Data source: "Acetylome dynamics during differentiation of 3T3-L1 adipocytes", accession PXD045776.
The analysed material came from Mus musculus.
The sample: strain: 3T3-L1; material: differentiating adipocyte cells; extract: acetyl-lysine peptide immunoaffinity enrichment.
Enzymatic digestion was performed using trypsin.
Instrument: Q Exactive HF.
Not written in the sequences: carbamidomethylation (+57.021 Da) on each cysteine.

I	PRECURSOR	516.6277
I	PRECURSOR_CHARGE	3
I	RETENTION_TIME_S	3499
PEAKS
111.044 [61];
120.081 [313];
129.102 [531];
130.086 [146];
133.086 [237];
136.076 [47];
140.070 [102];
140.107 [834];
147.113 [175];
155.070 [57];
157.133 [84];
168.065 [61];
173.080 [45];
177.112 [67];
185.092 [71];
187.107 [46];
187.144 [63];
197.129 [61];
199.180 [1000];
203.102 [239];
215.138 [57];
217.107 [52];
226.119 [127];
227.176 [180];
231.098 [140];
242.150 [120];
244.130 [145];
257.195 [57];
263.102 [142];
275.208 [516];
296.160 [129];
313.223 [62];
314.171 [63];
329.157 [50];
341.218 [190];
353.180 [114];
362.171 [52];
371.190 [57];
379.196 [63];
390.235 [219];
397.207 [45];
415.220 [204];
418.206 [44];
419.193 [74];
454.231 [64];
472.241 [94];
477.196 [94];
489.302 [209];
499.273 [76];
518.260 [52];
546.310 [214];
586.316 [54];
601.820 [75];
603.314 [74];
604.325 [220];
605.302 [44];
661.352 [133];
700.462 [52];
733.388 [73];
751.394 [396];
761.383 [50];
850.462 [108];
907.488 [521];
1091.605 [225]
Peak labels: [(199.180, "a2"), (129.102, "y1-H2O"), (907.488, "y8"), (275.208, "y2"), (751.394, "y6"), (120.081, "imm. F"), (203.102, "int. TE-CO"), (1091.605, "y9"), (604.325, "y5"), (390.235, "y3"), (546.310, "y9 2+"), (489.302, "y4"), (415.220, "int. TEK[Propionyl]"), (341.218, "int. K[Propionyl]GV"), (227.176, "b2"), (147.113, "y1"), (130.086, "y1-NH3"), (244.130, "int. DK"), (263.102, "int. FD"), (231.098, "int. TE"), (661.352, "y11 2+"), (296.160, "int. EK[Propionyl]-H2O"), (242.150, "int. K[Propionyl]G"), (353.180, "int. EK[Propionyl]G-H2O"), (850.462, "y7"), (477.196, "int. FDVD"), (472.241, "int. TEK[Propionyl]G"), (601.820, "y10-H2O 2+"), (419.193, "int. GVFD"), (733.388, "y6-H2O"), (314.171, "int. EK[Propionyl]"), (187.144, "int. IT-CO"), (197.129, "int. IT-H2O"), (371.190, "int. EK[Propionyl]G"), (257.195, "y2-H2O"), (215.138, "int. IT"), (586.316, "y5-H2O"), (362.171, "int. VFD"), (187.107, "y3-NH3 2+"), (397.207, "int. TEK[Propionyl]-H2O")]
Likeliest peptide: IITEK[Propionyl]GVFDVDKK (prob. 90%)
Calculated mass: 1546.8607 Da
Precursor mass error: +0.4 ppm
Matched intensity: 75%
Bond coverage: 10 of 12
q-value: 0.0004
Source protein: Succinyl-CoA:3-ketoacid coenzyme A transferase 1, mitochondrial (Oxct1, Q9D0K2)
Position in protein: 469-481
Taxon: Mus musculus
Residues whose order the peaks leave open: T3-E4